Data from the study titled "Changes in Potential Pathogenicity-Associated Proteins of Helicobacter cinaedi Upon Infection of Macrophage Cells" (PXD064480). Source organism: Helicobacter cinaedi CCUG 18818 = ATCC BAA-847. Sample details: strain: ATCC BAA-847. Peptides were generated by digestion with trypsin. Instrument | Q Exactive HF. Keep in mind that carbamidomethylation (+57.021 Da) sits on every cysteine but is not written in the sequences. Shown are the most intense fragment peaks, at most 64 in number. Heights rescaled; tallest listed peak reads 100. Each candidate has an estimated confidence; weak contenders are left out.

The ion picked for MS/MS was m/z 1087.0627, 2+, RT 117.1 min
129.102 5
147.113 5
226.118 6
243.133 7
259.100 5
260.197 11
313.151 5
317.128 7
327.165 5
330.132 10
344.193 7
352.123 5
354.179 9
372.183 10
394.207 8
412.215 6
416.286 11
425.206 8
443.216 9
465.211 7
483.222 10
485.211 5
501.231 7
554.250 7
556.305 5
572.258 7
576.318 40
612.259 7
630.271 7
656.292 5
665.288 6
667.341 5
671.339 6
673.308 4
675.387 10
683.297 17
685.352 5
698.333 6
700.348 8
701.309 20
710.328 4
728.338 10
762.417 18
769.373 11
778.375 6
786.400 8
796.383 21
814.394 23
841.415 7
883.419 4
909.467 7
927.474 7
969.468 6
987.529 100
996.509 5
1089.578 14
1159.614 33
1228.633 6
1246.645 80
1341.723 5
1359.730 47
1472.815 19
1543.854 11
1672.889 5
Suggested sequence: GGGSLEEALLSATPQSVCGVLK
Assignment confidence: 99%
Other candidates: n/a
Modified residues: only the fixed ones
Molecular formula: C92H157N25O33S
Precursor error: +0.6 ppm
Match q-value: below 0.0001
From protein: Phosphoenolpyruvate carboxylase (ppc, A0AAI8QHA9)
Residues: 609-630
Residues whose order the peaks leave open: G1-E6, A12-T13, P14-Q15, G19-V20
Fragment matches:
129.102 5 y1-H2O
147.113 5 y1
226.118 6 int PQ
243.133 7 int LE
259.100 5 n/a
260.197 11 y2
313.151 5 int PQS
317.128 7 int VCG
327.165 5 int TPQ
330.132 10 int EEA
344.193 7 n/a
352.123 5 n/a
354.179 9 b5-H2O
372.183 10 n/a
394.207 8 n/a
412.215 6 n/a
416.286 11 y4
425.206 8 n/a
443.216 9 int LEEA
465.211 7 n/a
483.222 10 b6-H2O
485.211 5 n/a
501.231 7 b6
554.250 7 n/a
556.305 5 n/a
572.258 7 n/a
576.318 40 y5
612.259 7 b7-H2O
630.271 7 b7
656.292 5 n/a
665.288 6 n/a
667.341 5 n/a
671.339 6 n/a
673.308 4 n/a
675.387 10 y6
683.297 17 b8-H2O
685.352 5 n/a
698.333 6 n/a
700.348 8 n/a
701.309 20 b8
710.328 4 n/a
728.338 10 n/a
762.417 18 y7
769.373 11 n/a
778.375 6 n/a
786.400 8 a9
796.383 21 b9-H2O
814.394 23 b9
841.415 7 n/a
883.419 4 n/a
909.467 7 b10-H2O
927.474 7 b10
969.468 6 n/a
987.529 100 y9
996.509 5 n/a
1089.578 14 n/a
1159.614 33 y11
1228.633 6 y12-H2O
1246.645 80 y12
1341.723 5 y13-H2O
1359.730 47 y13
1472.815 19 y14
1543.854 11 y15
1672.889 5 y16